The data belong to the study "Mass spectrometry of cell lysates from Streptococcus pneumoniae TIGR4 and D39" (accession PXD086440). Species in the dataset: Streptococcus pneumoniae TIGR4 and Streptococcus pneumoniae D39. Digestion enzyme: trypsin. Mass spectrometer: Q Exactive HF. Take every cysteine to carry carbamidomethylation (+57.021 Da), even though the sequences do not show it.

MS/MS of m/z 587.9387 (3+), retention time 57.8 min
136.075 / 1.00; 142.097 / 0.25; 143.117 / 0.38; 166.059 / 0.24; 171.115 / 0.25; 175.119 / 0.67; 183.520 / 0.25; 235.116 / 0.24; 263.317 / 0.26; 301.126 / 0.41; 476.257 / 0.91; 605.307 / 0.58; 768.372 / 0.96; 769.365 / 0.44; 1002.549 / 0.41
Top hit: YHPHGDSSIYEAMVR (90%)
Modifications: none; Formula: C77H112N22O24S; Calculated mass: 1760.7941 Da; Intensity explained: 63%; Cleavages seen: 5 of 14
Labelled peaks: 136.075 [immonium Y] | 175.119 [y1] | 301.126 [b2] | 476.257 [y4] | 605.307 [y5] | 768.372 [y6]